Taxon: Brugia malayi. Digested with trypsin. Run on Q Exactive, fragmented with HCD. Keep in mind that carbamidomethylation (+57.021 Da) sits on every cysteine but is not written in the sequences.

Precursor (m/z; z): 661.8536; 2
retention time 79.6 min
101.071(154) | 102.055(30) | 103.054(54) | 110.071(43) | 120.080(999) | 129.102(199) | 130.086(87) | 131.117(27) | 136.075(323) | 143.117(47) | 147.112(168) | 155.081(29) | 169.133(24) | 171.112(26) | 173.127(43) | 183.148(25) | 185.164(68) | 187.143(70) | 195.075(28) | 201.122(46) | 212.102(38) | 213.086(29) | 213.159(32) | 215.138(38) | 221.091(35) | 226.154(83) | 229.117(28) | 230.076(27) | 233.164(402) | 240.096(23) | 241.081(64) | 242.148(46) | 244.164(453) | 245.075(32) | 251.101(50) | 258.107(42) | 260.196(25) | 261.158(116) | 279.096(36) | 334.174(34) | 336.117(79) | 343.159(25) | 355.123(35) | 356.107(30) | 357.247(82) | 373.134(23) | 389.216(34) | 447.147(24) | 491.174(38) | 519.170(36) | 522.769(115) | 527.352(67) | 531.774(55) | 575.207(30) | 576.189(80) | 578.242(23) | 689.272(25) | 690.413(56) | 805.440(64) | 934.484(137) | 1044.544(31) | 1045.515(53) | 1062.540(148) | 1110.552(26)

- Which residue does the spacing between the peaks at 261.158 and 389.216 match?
  Spacing 128.058 -> glutamine (Q), residue mass 128.059.

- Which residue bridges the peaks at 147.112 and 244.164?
  The spacing of 97.052 matches proline (P), whose residue mass is 97.053.

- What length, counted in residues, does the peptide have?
  11 residues.

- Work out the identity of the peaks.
  imm. Q = 101.071, imm. E = 102.055, imm. F = 120.080, y1-H2O = 129.102, y1-NH3 = 130.086, imm. Y = 136.075, internal GL-CO = 143.117, y1 = 147.112, internal GL = 171.112, internal YG = 221.091, y2-H2O = 226.154, a2 = 233.164, internal QE-H2O = 240.096, internal LQ = 242.148, y2 = 244.164, internal ED = 245.075, internal DY-CO = 251.101, internal QE = 258.107, b2 = 261.158, internal DY = 279.096, internal YGL = 334.174, internal DYG = 336.117, internal QED-H2O = 355.123, y3 = 357.247, internal QED = 373.134, b3 = 389.216, y9-H2O(2+) = 522.769, y5 = 527.352, y9(2+) = 531.774, y6 = 690.413, y7 = 805.440, y8 = 934.484, y9-NH3 = 1045.515, y9 = 1062.540

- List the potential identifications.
  FLQEDYGLLPK
Confidence: confident
Next best: n/a